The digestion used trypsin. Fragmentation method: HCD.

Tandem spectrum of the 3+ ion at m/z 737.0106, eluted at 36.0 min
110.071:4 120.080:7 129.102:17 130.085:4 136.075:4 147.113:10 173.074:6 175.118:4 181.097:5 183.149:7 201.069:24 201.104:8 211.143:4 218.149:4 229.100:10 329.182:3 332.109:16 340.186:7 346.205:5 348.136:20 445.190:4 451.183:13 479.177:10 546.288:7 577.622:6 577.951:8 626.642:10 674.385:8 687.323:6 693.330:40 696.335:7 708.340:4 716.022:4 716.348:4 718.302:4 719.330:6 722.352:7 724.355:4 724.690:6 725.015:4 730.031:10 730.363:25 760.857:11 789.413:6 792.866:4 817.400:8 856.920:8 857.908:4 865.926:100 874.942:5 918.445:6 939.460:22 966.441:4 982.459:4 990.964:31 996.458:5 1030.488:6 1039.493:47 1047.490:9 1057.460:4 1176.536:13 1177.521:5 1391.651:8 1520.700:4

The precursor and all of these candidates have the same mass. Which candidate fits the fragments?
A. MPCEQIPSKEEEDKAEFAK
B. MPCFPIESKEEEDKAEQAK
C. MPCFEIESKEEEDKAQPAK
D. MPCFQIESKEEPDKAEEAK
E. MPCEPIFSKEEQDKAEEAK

B fits best. Matched b and y fragment ions: 9 for A, 21 for B, 10 for C, 10 for D and 14 for E.

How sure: high, 99%
Peak identities: y1 = 147.11, y2 = 218.15, y3 = 346.21, y5 = 546.29, y6 = 674.39, y7 = 789.41, y8 = 918.45, y9 = 1047.49, y10 = 1176.54, y12 = 1391.65, y12++ = 696.34, y13 = 1520.70, y13++ = 760.86, y14++ = 817.40, y15++ = 865.93, y16++ = 939.46, y16+++ = 626.64, y17++ = 990.96, y18++ = 1039.49, y18+++ = 693.33, b2 = 229.10, b3 = 332.11, b4 = 479.18, y1-H2O = 129.10, y1-NH3 = 130.09, y3-NH3 = 329.18, y12-H2O++ = 687.32, y15-H2O++ = 856.92, y17-NH3++ = 982.46, a2 = 201.10, a4 = 451.18, int PC-CO = 173.07, int PI-CO = 183.15, int PC = 201.07, int PI = 211.14, int PIE = 340.19, int PCF = 348.14, int PCFP = 445.19, immonium F = 120.08